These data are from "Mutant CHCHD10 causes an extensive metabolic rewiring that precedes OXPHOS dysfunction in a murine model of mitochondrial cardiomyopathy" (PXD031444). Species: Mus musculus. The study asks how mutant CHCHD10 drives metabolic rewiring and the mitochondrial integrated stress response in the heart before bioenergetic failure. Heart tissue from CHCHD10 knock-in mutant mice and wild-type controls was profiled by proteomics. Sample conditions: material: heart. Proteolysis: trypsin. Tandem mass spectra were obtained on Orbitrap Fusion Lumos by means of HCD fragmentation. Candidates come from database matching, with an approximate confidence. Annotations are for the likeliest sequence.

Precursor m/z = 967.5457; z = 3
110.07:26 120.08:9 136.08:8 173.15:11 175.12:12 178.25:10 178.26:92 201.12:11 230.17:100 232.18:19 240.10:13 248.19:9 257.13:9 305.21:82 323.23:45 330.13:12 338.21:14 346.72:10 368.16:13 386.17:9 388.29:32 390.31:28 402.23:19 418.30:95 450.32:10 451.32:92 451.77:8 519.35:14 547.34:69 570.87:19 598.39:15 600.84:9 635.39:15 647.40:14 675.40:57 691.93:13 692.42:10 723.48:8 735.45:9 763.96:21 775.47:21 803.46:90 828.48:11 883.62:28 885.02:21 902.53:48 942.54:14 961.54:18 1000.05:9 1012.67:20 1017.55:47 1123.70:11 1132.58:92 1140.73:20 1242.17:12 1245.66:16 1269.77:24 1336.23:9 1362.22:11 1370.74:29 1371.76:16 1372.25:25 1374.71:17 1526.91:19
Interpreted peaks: 201.12: internal SL, 257.13: internal QQ, 305.21: whole tag, 330.13: internal VDD, 368.16: internal EQQ-H2O, 386.17: internal EQQ, 390.31: a1, 418.30: b1, 451.32: y1, 519.35: a2, 547.34: b2, 570.87: y4++, 635.39: y5++, 647.40: a3, 675.40: b3, 691.93: y6++, 735.45: y7++, 763.96: y8++, 775.47: a4, 803.46: b4, 828.48: y9++, 883.62: y2, 885.02: y10++, 902.53: b5, 942.54: y11++, 961.54: precursor-H2O+++, 1000.05: y12++, 1012.67: y3, 1017.55: b6, 1123.70: y4-NH3, 1132.58: b7, 1140.73: y4, 1242.17: y16++, 1245.66: b8, 1269.77: y5, 1374.71: b9, 1526.91: y8
Top hit: [TMTpro]-LEQQVDDLEGSLEQEK[TMTpro]K[TMTpro] - almost certain, 99%
PTMs: a TMTpro tag on the N-terminus, a TMTpro tag on K16 and a TMTpro tag on K17; Precursor error: +6.6 ppm; Explained intensity: 66%; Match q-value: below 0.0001